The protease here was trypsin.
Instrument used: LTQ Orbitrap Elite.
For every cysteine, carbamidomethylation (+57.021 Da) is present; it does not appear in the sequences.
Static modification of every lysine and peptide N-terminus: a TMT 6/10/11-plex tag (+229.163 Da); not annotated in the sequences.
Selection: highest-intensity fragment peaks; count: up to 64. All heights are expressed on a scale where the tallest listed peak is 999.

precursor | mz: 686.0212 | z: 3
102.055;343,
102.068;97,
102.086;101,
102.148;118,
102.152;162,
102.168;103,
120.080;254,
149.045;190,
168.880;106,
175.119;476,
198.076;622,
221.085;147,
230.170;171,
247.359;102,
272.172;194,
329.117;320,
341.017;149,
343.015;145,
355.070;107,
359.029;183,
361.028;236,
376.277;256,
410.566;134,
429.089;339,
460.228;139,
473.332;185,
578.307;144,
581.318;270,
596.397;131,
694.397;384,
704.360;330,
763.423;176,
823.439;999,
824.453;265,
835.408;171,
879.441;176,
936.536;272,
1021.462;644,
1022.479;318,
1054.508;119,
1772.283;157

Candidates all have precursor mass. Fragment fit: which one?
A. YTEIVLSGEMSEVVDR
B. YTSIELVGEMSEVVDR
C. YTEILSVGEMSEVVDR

Answer B: YTSIELVGEMSEVVDR. Series b and y, matched ions: 4 for A, 8 for B and 5 for C.

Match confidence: 99%
Fragment assignments:
175.119: y1 +R
704.360: y6
835.408: y7 +M
1021.462: y9 +GE
581.318: b3 +YTS
694.397: b4 +I
823.439: b5 +E
936.536: b6 +L
102.055: immonium E
230.170: intact tag